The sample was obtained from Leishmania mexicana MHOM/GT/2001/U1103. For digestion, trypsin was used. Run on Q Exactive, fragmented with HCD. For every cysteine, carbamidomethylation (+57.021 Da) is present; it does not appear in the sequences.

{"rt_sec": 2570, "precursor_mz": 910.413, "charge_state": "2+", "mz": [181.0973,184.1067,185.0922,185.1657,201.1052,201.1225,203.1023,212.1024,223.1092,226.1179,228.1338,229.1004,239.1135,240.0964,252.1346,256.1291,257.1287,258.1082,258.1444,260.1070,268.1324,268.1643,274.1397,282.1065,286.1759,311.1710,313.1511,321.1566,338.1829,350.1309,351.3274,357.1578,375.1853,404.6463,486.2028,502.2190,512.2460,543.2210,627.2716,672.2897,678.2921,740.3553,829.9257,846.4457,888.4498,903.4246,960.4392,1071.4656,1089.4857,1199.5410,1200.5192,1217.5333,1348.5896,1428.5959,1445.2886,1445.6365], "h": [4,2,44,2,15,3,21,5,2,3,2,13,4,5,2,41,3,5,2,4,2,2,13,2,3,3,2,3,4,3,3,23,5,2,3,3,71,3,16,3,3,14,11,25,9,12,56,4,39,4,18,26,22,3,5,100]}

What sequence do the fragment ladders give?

Neutral mass 1818.811 Da (precursor m/z 910.413, 2+).

y ladder from the C-terminus, baseline water + proton = 19.018:
y2 338.1829: +319.1651 = a gap that fits R + Y (order open)
y4 512.2460: +174.0631 = perhaps S + S
y5 627.2716: +115.0256 = D
y6 740.3553: +113.0837 = L/I
y7 903.4246: +163.0693 = Y
y8 960.4392: +57.0146 = G
y9 1089.4857: +129.0465 = E
y10 1217.5333: +128.0476 = Q
y11 1348.5896: +131.0563 = M
y12 1445.6365: +97.0469 = P
Interval from the last y ion to the full peptide (MH+): 374.18 = an unresolved gap

b ladder, read from the N-terminal end, beginning with a proton (1.007):
b2 203.1023: +202.0950 = a gap that fits A + M, or T + T (order open)
b3 274.1397: +71.0374 = A
b4 375.1853: +101.0456 = T

Reading, N- to C-terminus: <gap 202.0950>ATPMQEGYLD<gap 174.0631><gap 319.1651> (unresolved stretches are given as masses). Any L could be I.

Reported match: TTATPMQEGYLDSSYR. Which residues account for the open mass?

The gap of 202.0950 is TT, calculated 202.095.
The gap of 174.0631 is SS, calculated 174.064.
The gap of 319.1651 is YR, calculated 319.164.
Calculated mass 1818.809 Da; observed 1818.811 Da.

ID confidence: high, 99%
Peak annotations: 185.0922: b2-H2O, 201.1052: PM-CO internal, 203.1023: b2, 229.1004: PM internal, 240.0964: QE-H2O internal, 256.1291: b3-H2O, 258.1082: QE internal, 260.1070: MQ internal, 274.1397: b3, 321.1566: y2-NH3, 338.1829: y2, 357.1578: PMQ internal, 375.1853: b4, 486.2028: PMQE internal, 512.2460: y4, 543.2210: PMQEG internal, 627.2716: y5, 740.3553: y6, 903.4246: y7, 960.4392: y8, 1071.4656: y9-H2O, 1089.4857: y9, 1199.5410: y10-H2O, 1200.5192: y10-NH3, 1217.5333: y10, 1348.5896: y11, 1428.5959: y12-NH3, 1445.6365: y12